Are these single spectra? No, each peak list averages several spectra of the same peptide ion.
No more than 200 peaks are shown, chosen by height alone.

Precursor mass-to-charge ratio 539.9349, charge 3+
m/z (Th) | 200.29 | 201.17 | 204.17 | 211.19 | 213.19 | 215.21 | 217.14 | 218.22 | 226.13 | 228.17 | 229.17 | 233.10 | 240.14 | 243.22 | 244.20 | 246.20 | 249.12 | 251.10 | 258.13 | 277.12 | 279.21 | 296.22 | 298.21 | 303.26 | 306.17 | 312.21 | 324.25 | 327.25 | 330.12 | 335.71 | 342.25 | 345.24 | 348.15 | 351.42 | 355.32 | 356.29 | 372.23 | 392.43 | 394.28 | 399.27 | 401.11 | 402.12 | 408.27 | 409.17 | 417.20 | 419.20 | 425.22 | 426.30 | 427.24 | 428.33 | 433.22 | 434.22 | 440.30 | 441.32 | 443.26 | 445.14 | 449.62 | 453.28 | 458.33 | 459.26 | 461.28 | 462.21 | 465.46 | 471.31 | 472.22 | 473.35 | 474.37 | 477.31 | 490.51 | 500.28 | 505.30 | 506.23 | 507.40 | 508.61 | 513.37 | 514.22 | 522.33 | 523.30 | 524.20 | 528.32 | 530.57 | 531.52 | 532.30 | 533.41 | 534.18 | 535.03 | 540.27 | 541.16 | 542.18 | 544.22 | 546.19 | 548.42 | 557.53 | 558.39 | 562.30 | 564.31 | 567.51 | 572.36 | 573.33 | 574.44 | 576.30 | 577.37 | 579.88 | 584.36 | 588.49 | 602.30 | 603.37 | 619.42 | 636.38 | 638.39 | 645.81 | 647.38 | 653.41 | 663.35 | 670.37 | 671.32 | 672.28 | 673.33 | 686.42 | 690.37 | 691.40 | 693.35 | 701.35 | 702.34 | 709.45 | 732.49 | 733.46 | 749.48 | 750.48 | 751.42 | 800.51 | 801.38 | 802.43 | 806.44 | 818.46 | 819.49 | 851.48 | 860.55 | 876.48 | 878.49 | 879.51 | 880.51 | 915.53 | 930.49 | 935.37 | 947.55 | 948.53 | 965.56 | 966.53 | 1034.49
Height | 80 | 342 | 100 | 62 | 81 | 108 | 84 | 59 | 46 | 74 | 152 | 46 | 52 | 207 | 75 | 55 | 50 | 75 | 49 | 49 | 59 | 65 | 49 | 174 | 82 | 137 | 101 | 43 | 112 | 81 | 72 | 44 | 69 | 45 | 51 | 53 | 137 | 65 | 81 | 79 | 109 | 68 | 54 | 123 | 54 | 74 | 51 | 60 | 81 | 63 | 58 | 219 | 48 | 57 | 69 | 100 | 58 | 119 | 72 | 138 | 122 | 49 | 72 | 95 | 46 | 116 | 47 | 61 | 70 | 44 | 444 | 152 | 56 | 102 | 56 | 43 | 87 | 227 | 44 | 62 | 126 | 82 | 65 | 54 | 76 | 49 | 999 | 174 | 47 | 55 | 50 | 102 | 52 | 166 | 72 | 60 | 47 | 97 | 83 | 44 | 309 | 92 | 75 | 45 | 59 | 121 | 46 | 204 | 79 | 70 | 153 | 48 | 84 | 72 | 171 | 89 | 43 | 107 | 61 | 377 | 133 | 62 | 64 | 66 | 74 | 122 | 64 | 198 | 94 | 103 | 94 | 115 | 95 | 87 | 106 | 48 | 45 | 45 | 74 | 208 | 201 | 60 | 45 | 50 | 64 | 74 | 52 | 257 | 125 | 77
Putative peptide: EVIELSEQNAAQMR
Est. probability: 0.99
Calculated monoisotopic mass: 1616.7828 Da | Matched intensity: 24% | Cleavages seen: 11 of 13
Fragment assignments:
201.17,a2
229.17,b2
306.17,y2
324.25,b3-H2O
342.25,b3
434.22,y3
453.28,b4-H2O
471.31,b4
505.30,y4
506.23,y4 isotope
557.53,b10++
558.39,y5-H2O
576.30,y5
577.37,y5 isotope
584.36,b5
653.41,b6-H2O
690.37,y6
691.40,y6 isotope
800.51,b7
818.46,y7
819.49,y7 isotope
947.55,y8
948.53,y8 isotope
1034.49,y9

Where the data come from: Species of origin: Escherichia coli. The spectra were recorded with HCD fragmentation. Fragment tolerance: 0.5 m/z.